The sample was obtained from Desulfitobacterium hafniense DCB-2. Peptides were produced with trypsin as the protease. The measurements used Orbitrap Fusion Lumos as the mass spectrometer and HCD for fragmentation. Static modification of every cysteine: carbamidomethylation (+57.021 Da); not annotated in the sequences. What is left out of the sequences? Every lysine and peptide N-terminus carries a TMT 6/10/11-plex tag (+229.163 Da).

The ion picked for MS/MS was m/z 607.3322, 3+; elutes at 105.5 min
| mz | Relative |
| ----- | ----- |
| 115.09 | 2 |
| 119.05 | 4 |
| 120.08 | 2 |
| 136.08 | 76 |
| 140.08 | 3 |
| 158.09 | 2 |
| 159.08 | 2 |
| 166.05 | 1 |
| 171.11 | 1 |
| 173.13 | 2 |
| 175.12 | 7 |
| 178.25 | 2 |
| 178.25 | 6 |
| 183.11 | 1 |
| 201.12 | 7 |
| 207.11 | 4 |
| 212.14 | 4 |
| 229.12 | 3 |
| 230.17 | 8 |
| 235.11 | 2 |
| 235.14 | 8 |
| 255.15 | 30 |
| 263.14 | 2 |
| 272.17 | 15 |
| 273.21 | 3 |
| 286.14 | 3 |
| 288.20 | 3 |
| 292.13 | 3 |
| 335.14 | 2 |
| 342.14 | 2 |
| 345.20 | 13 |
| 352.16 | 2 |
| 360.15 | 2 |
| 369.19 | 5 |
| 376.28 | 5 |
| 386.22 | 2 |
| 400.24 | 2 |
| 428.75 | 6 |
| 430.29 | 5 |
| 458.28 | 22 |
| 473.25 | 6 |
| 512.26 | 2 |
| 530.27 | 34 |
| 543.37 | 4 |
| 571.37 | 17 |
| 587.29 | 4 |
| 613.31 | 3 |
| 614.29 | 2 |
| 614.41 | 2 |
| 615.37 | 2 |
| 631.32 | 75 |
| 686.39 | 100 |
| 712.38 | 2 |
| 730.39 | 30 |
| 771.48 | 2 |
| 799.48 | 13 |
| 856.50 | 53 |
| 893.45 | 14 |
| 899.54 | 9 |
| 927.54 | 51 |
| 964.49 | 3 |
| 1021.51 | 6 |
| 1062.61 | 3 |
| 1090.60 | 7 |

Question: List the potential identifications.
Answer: DLIDIGAYVTGSNPR (99%)

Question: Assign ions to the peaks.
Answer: 136.08 is immonium Y, 158.09 is y1-17, 159.08 is internal TG, 171.11 is internal IG, 173.13 is internal VT-28, 175.12 is y1, 183.11 is internal VT-18, 201.12 is internal VT, 207.11 is internal AY-28, 229.12 is internal ID, 230.17 is intact tag, 235.11 is internal AY, 235.14 is internal YV-28, 255.15 is y2-17, 263.14 is internal YV, 272.17 is y2, 286.14 is internal DIG, 292.13 is internal GAY, 345.20 is b1, 360.15 is internal TGSN, 369.19 is y3-17, 386.22 is y3, 430.29 is a2, 458.28 is b2, 473.25 is y4, 512.26 is y5-18, 530.27 is y5, 543.37 is a3, 571.37 is b3, 613.31 is y6-18, 614.29 is y6-17, 631.32 is y6, 686.39 is b4, 712.38 is y7-18, 730.39 is y7, 771.48 is a5, 799.48 is b5, 856.50 is b6, 893.45 is y8, 899.54 is a7, 927.54 is b7, 964.49 is y9, 1021.51 is y10, 1062.61 is a8, 1090.60 is b8